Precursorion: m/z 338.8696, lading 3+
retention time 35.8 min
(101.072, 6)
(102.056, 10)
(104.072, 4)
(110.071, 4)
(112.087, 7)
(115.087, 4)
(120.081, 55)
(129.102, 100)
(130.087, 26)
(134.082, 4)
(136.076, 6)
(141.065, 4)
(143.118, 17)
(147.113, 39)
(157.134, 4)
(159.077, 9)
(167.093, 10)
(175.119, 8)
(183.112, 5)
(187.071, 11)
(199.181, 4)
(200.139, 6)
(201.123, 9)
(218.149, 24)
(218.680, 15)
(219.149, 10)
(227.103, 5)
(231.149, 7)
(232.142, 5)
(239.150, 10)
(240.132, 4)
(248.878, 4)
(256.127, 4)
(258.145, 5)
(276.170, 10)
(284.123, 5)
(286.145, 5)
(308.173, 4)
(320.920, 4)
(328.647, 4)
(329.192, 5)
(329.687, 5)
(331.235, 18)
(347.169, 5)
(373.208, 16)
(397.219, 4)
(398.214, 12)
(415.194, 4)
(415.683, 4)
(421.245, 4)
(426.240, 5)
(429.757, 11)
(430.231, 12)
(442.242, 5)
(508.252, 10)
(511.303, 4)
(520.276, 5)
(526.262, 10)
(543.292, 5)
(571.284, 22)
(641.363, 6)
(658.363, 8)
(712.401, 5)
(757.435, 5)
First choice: [Carbamidomethyl]-VREEILAK, tentative; else VRE[Carbamidomethyl]EILAK, doubtful
Too few site-determining ions to place the modification firmly.
Organism: Homo sapiens
Ions assigned for the leading candidate:
E immonium: 102.06
R-NH3 immonium: 112.09
a1: 129.10
y1-NH3: 130.09
y1: 147.11
y2-H2O: 200.14
y2-NH3: 201.12
y2: 218.15
b4²⁺: 286.15
y3: 331.24
int(REE): 415.19
y7-NH3²⁺: 421.25
b7-NH3²⁺: 426.24
y7²⁺: 429.76
b3: 442.24
a4: 543.29
b4: 571.28

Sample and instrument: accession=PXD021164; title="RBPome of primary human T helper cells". The sample was sourced from Homo sapiens. Recorded for this sample: material: CD4+ T helper cells (TH0 culture); treatment: UV crosslinking; extract: oligo-dT RNA interactome capture eluate, RNase treated. Enzyme: trypsin. How were the spectra acquired? On Q Exactive HF, using HCD.